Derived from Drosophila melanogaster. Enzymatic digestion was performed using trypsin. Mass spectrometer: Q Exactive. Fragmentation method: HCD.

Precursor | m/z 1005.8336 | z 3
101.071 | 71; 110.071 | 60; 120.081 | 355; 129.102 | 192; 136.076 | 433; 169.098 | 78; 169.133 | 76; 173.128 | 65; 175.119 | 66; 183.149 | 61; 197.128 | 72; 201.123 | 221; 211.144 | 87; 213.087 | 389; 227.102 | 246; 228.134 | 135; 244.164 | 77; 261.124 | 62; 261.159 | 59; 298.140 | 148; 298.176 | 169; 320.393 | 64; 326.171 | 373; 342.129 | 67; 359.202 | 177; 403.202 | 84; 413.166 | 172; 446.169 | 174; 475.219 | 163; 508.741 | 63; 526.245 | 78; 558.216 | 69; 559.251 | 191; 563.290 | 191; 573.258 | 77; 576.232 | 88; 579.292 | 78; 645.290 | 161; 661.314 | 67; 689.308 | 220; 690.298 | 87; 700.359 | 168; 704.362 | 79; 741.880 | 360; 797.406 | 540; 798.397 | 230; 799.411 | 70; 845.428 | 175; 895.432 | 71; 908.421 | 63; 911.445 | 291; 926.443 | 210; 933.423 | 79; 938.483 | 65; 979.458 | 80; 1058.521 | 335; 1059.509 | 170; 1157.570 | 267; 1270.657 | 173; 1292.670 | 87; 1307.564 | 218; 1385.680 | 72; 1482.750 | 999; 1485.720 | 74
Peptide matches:
1. YPAEDLPFTESGLIPDIVFNPHGFPSR [near certain, 99%]
Modified residues: none
Monoisotopic mass: 3014.4814 Da
Bonds covered: 16 of 26
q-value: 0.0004
Measured neutral mass: 3014.479 Da
Stretches of unproven order: Y1-P2, A3-D5, P7-F8, T9-G12, G23-F24, P25-S26
Annotated peaks: [(110.071, "imm H"), (120.081, "imm F"), (136.076, "imm Y"), (169.098, "internal-PA"), (175.119, "y1"), (183.149, "internal-LP-28"), (211.144, "internal-LP"), (213.087, "internal-PD"), (261.124, "b2"), (298.140, "internal-PAE"), (326.171, "internal-DLP"), (359.202, "y3"), (413.166, "internal-PAED"), (475.219, "internal-PFTE"), (526.245, "internal-PAEDL"), (558.216, "b5-18"), (563.290, "y5"), (576.232, "b5"), (579.292, "y10(2+)"), (661.314, "a6"), (689.308, "b6"), (700.359, "y6"), (741.880, "y13(2+)"), (797.406, "y7"), (911.445, "y8"), (933.423, "b8"), (1058.521, "y9"), (1157.570, "y10"), (1270.657, "y11"), (1307.564, "b12"), (1385.680, "y12"), (1482.750, "y13")]